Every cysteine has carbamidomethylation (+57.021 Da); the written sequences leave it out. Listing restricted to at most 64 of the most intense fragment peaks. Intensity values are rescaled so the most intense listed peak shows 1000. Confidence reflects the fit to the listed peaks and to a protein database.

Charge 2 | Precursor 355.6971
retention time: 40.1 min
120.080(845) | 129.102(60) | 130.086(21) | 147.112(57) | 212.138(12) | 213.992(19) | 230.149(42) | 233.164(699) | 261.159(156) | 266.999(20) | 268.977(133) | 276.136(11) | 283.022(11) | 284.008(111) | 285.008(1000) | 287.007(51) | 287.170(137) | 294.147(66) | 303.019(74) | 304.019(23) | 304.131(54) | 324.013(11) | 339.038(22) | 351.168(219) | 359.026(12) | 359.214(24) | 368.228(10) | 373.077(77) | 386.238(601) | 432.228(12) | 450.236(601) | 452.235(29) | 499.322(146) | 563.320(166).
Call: FLVGM[+15.9949]K 99%
Calculated monoisotopic mass: 709.3833 Da
Mass error: -5.1 ppm
Bond coverage: 5 of 5
Protein: Cell division cycle and apoptosis regulator protein 1 (CCAR1, Q8IX12)
Position in protein: 487-492
Species: Homo sapiens
Matched peaks: 120.080 imm. F, 233.164 a2, 450.236 y4, 386.238 y4-CH4SO, 351.168 y3, 563.320 y5, 261.159 b2, 499.322 y5-CH4SO, 287.170 y3-CH4SO, 294.147 y2, 129.102 y1-H2O, 147.112 y1, 304.131 int. VGM[+15.9949], 230.149 y2-CH4SO, 130.086 y1-NH3, 432.228 y4-H2O, 276.136 y2-H2O

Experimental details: Organism of origin: Homo sapiens. Peptides were generated by digestion with trypsin. Frag. method: HCD.